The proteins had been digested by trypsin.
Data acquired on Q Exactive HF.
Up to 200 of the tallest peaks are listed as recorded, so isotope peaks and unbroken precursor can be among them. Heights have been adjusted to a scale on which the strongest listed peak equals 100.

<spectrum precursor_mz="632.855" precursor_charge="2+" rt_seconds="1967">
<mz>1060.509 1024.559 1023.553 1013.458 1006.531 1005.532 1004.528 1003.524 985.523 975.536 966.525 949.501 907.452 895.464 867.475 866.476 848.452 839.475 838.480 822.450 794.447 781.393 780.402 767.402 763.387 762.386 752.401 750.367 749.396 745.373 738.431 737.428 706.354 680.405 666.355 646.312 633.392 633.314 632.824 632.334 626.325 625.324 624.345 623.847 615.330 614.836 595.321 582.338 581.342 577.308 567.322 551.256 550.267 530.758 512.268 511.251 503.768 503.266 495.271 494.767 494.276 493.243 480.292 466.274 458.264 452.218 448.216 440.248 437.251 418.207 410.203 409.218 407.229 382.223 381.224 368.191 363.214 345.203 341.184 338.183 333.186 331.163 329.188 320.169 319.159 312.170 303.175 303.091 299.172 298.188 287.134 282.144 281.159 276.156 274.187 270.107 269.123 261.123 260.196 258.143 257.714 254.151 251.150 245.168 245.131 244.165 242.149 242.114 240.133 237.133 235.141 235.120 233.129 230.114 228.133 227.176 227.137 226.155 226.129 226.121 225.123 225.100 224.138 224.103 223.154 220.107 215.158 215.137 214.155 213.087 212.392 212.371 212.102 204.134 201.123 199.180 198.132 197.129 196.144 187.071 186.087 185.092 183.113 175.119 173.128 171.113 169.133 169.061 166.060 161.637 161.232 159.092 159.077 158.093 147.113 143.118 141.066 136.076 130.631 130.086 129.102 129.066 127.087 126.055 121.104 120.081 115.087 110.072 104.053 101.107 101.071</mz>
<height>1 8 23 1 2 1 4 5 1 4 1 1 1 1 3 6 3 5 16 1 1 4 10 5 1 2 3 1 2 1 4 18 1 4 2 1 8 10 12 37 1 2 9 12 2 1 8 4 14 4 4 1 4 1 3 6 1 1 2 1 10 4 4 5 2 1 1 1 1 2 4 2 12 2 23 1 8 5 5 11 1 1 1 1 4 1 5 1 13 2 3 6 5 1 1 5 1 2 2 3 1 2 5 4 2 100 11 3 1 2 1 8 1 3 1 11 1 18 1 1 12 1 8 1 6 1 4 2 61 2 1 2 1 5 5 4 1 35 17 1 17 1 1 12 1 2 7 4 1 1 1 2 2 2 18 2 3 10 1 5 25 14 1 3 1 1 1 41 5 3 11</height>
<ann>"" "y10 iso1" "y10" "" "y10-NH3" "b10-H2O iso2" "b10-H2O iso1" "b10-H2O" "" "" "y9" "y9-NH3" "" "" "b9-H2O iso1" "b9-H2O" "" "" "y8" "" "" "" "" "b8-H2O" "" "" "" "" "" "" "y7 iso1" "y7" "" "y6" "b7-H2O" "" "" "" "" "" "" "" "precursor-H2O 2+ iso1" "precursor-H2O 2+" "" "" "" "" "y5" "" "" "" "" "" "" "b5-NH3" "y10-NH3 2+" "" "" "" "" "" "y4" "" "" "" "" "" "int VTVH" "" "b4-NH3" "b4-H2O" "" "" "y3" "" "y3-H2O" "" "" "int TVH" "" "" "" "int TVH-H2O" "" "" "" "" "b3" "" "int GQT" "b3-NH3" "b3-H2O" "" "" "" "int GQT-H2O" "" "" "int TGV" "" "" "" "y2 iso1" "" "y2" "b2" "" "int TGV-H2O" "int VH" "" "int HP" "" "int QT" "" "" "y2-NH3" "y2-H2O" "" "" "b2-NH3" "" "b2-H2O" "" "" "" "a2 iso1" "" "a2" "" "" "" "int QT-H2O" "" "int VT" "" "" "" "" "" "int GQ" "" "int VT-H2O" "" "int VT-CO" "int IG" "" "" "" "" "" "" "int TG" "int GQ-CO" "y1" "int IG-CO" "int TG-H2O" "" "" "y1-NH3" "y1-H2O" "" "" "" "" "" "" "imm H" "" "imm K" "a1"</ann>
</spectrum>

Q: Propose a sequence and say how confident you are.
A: QIGQTGVTVHPK (0.99)

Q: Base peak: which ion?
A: mz=244.165; ion=y2; description=the last 2 residues (PK), charge 1+

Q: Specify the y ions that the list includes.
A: y1, y2, y3, y4, y5, y6, y7, y8, y9 and y10.

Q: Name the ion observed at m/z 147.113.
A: The peak at m/z 147.113 comes from y1, that is, the last residue (K), charge 1+.